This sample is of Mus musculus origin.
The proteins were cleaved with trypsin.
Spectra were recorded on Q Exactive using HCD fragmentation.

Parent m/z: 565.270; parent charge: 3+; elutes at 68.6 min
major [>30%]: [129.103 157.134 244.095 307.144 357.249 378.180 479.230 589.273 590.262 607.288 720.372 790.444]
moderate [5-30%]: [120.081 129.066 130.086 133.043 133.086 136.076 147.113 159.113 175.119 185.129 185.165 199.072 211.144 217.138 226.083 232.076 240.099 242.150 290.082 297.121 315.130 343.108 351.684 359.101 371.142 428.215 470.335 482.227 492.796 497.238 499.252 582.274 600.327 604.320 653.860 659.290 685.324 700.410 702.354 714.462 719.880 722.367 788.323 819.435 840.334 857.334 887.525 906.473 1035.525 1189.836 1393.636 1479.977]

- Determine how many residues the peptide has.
  Peptide length = 15 residues.

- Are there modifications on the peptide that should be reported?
  Yes, the peptide is modified: carbamidomethylation on C6 and carbamidomethylation on C14.

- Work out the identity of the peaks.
  129.103 y1-18, 130.086 y1-17, 133.043 Imm-C(cam), 147.113 y1, 157.134 a2, 185.129 b2, 226.083 internal-NE-18, 232.076 internal-AC[Carbamidomethyl], 242.150 internal-IQ, 244.095 internal-NE, 290.082 internal-C[Carbamidomethyl]E, 297.121 internal-NEA-18, 307.144 y2, 315.130 internal-NEA, 351.684 y6-18^2+, 378.180 y3, 428.215 b4, 479.230 y4, 482.227 b5-17, 499.252 b5, 589.273 y5-18, 590.262 y5-17, 607.288 y5, 720.372 y6, 788.323 b7, 819.435 y7, 906.473 y8, 1035.525 y9

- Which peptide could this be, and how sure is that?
  ALNEAC[Carbamidomethyl]ESVIQTAC[Carbamidomethyl]K [firm, 99%]

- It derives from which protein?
  Golgi apparatus protein 1 (Glg1, Q61543), residues 498 to 512.

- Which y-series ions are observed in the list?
  y1, y2, y3, y4, y5, y6, y7, y8 and y9.